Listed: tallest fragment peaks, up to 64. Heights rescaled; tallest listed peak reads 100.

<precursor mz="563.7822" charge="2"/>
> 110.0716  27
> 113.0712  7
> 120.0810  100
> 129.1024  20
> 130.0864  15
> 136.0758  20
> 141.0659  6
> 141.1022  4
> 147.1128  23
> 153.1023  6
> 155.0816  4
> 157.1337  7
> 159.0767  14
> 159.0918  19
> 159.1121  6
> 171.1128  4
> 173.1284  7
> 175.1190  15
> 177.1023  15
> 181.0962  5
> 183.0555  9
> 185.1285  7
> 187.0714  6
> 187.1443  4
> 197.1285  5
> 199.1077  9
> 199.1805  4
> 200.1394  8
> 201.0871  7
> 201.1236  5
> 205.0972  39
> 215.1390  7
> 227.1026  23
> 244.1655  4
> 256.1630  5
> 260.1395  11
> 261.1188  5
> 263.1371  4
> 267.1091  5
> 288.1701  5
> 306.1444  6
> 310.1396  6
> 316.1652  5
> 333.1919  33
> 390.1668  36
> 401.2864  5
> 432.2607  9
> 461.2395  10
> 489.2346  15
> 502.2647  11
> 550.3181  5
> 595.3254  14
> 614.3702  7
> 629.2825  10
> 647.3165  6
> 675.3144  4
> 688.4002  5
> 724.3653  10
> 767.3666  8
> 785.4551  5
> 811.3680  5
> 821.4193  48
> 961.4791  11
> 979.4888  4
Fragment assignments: 147.1128: y1 +K, 333.1919: y2 +W, 432.2607: y3 +V, 595.3254: y4 +Y, 724.3653: y5 +E, 821.4193: y6 +P, 979.4888: y8 +GT, 205.0972: b2 +FG, 306.1444: b3 +T, 129.1024: y1-H2O, 130.0864: y1-NH3, 316.1652: y2-NH3, 961.4791: y8-H2O, 177.1023: a2, 141.0659: internal GT-H2O, 159.0767: internal GT, 171.1128: internal TP-CO, 181.0962: internal TP-H2O, 199.1077: internal TP, 227.1026: internal PE, 263.1371: internal YV, 390.1668: internal PEY, 489.2346: internal PEYV, 675.3144: internal PEYVW, 120.0810: immonium F, 136.0758: immonium Y, 159.0918: immonium W
Proposed peptides:
1. FGTPEYVWK, probability 0.99
Modifications: none
Molecular formula: C56H75N11O14
Explained intensity: 66%
Bond coverage: 8 of 8
Neutral mass: 1125.550 Da

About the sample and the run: The study's record names Spodoptera frugiperda and Trichoplusia ni. Proteogenomic resource study building genome assemblies and gene predictions for the insect cell lines Sf21 (Spodoptera frugiperda) and High Five (Trichoplusia ni). Deep proteomes of each cell line were acquired to validate predicted genes; there is no experimental treatment. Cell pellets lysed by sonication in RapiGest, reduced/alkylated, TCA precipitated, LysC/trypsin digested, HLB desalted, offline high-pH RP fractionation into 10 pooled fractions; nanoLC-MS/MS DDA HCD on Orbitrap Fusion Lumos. Recorded for this sample: strain: Sf21; material: cells; extract: tryptic peptides, high pH reversed-phase prefractionated; method: MaxQuant Andromeda peak list, HCD FTMS. Digested with trypsin. The software merged each recognised isotope cluster into one peak at charge 1.